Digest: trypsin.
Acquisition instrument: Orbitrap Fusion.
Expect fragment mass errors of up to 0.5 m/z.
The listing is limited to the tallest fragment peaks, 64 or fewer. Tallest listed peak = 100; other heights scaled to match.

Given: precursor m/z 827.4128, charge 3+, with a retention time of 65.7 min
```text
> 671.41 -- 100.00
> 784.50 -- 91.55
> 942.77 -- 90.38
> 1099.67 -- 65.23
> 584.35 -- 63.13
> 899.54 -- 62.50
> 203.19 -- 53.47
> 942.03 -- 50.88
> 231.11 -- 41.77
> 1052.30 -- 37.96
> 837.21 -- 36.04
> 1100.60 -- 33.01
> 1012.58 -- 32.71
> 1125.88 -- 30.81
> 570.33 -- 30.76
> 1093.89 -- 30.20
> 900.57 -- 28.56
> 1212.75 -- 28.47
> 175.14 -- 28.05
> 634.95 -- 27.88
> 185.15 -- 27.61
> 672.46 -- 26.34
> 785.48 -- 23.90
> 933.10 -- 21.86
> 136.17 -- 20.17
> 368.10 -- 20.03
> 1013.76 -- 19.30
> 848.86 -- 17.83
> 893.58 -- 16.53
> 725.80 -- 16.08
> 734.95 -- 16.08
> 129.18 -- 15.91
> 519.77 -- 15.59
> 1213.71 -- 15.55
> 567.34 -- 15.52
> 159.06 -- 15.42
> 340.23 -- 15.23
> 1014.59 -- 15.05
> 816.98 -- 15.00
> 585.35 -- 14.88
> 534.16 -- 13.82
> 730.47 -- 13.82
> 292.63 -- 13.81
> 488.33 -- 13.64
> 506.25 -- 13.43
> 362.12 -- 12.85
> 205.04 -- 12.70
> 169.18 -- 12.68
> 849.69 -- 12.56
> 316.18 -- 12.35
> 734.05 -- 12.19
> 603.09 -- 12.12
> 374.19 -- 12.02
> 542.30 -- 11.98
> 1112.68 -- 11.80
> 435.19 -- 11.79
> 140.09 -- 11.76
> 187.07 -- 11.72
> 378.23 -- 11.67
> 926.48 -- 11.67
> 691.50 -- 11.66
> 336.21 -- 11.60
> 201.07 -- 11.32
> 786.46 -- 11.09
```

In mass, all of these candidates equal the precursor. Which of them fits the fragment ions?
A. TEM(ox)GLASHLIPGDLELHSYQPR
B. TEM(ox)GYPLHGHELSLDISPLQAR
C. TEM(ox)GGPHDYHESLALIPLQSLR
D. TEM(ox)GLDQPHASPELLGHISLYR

Chosen: B (TEM(ox)GYPLHGHELSLDISPLQAR).

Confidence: 0.99
Fragment matches:
* 671.41 = y6
* 784.50 = y7
* 1099.67 = y10
* 584.35 = y5
* 899.54 = y8
* 203.19 = a2
* 942.03 = y17++
* 231.11 = b2
* 1052.30 = y19++
* 837.21 = y15++
* 1100.60 = y10 M+1
* 1012.58 = y9
* 1125.88 = y20++
* 570.33 = b10++
* 900.57 = y8 M+1
* 1212.75 = y11
* 175.14 = y1
* 634.95 = b11++
* 672.46 = y6 M+1
* 785.48 = y7 M+1
* 933.10 = y17-H2O++
* 136.17 = imm. Y
* 1013.76 = y9 M+1
* 848.86 = b15++
* 893.58 = y16++
* 725.80 = b13-H2O++
* 734.95 = b13++
* 1213.71 = y11 M+1
* 567.34 = y5-NH3
* 585.35 = y5 M+1
* 374.19 = y3
* 435.19 = b4
* 378.23 = b3
* 691.50 = b12++
* 336.21 = y6++